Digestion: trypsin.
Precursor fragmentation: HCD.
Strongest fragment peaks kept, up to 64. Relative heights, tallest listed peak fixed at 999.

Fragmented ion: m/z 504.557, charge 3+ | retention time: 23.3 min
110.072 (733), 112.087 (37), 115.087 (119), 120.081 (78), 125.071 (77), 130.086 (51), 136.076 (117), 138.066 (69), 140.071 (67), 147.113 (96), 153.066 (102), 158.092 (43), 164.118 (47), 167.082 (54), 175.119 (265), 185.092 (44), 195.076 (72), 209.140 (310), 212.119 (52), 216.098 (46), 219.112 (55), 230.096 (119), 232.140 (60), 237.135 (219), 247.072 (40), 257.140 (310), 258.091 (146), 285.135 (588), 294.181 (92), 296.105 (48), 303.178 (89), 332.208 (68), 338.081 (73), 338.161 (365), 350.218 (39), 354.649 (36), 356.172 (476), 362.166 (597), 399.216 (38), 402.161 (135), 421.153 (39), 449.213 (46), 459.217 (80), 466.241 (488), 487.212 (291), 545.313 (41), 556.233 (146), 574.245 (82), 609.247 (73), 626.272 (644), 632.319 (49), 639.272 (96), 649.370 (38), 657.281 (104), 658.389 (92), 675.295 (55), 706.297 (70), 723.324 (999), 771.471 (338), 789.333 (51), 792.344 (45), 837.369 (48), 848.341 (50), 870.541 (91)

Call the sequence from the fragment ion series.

The precursor at m/z 504.557 with charge 3+ has a neutral mass of 1510.649 Da.

y ions, from the C-terminus, starting at water plus a proton (19.018):
y1 175.119: +156.101 = R
y2 303.178: +128.059 = Q
y3 466.241: +163.063 = Y
y4 626.272: +160.031 = C(+57.02)
y5 723.324: +97.052 = P
y6 837.369: +114.045 = N
The gap from the last y ion to the whole peptide (MH+) is 674.29, which corresponds to a gap, not read here

b-ion series, N-terminus onward, starting at 1.007 (a proton):
b2 285.135: +284.128 = a gap, perhaps F + H
b3 356.172: +71.037 = A
b4 487.212: +131.040 = M
b5 574.245: +87.033 = S
b6 675.295: +101.050 = T
b7 789.333: +114.038 = N

Together the steps give (284.128 Da)AMSTNPC[Carbamidomethyl]YQR, with each open stretch written as its mass.

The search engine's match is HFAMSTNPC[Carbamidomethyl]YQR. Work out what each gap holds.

HF weighs 284.127, for the gap of 284.128.
Whole peptide: calculated 1510.645 Da, measured 1510.649.

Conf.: 99%
Peak labels: 110.072 immonium H; 112.087 immonium R-17; 120.081 immonium F; 136.076 immonium Y; 158.092 y(1)-17; 175.119 y(1); 216.098 internal TN; 219.112 internal FA; 230.096 internal PC[Carbamidomethyl]-28; 257.140 a(2); 258.091 internal PC[Carbamidomethyl]; 285.135 b(2); 303.178 y(2); 338.161 b(3)-18; 356.172 b(3); 362.166 y(5)^2; 421.153 internal PC[Carbamidomethyl]Y; 449.213 y(3)-17; 459.217 a(4); 466.241 y(3); 487.212 b(4); 556.233 b(5)-18; 574.245 b(5); 609.247 y(4)-17; 626.272 y(4); 657.281 b(6)-18; 675.295 b(6); 706.297 y(5)-17; 723.324 y(5); 789.333 b(7); 837.369 y(6)
Apparently also in the isolation window: HVILLAEGR [z=2] - 232.140 y(2); 237.135 b(2); 350.218 b(3); 658.389 y(6); 771.471 y(7); 870.541 y(8)